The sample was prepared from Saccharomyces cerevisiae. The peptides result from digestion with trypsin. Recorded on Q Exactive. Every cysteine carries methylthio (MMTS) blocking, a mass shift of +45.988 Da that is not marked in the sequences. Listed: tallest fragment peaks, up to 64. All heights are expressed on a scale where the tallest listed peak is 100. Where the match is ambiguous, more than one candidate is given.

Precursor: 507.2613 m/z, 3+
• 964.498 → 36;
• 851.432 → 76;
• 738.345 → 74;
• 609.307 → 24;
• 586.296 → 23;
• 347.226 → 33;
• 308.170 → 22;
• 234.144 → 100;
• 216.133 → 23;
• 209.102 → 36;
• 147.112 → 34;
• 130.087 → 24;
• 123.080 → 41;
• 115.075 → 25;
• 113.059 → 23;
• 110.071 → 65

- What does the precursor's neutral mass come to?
  From (m/z − 1.00728) × 3 we get 1518.762 Da.

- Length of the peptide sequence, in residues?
  13 residues.

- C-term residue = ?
  It is lysine (K).

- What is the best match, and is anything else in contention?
  M(+15.99)TVAHLIECLLSK, probability 99%

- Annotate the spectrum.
  234.14,y2+
851.43,y7+
738.35,y6+
110.07,H immonium
209.10,int. AH
147.11,y1+
347.23,y3+
609.31,y5+
130.09,y1-NH3+
216.13,y2-H2O+
308.17,int. VAH

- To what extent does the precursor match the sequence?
  m/z calculated: 507.2609. Resulting error: +0.8 ppm.

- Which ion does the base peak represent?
  mz=234.144; ion=y2+; description=the last 2 residues (SK), charge 1+

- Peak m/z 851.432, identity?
  m/z 851.432 = y7+; the last 7 residues (IECLLSK), charge 1+.

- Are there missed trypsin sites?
  Zero.